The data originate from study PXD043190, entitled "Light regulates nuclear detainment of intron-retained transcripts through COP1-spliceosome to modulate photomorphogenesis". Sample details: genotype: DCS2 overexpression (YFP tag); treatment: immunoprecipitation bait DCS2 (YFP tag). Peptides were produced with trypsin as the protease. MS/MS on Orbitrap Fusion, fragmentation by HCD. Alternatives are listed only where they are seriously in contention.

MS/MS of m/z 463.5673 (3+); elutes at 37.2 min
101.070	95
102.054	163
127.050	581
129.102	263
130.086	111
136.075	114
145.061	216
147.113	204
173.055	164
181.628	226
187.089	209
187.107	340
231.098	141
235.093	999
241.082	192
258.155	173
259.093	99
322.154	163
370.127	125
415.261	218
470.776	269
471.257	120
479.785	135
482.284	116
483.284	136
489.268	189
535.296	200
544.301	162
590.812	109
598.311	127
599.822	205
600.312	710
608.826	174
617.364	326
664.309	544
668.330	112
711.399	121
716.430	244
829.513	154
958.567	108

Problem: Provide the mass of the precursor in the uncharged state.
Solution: Computed: 1387.680 Da. Method: (m/z − 1.00728) × 3.

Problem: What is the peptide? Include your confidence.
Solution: GDEEELVKENVK, 0.99

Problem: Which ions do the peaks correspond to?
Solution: y1 147.113, y4 489.268, y5 617.364, y6 716.430, y7 829.513, y7^2 415.261, y8 958.567, y8^2 479.785, y9^2 544.301, y10^2 608.826, b2 173.055, y1-H2O 129.102, y1-NH3 130.086, y4-H2O 471.257, y8-H2O^2 470.776, y9-H2O^2 535.296, y10-H2O^2 599.822, y10-NH3^2 600.312, a2 145.061, int. EE-CO 231.098, int. EE-H2O 241.082, int. EE 259.093, imm. E 102.054

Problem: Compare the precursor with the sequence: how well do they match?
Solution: The calculated m/z comes out at 463.5683, for an error of -2.2 ppm.

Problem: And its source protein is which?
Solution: Oxygen-evolving enhancer protein 1-1, chloroplastic (PSBO1, P23321), residues 265 to 276.

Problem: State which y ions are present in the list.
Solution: y1, y4, y5, y6, y7, y8, y9 and y10.

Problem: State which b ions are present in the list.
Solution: b2.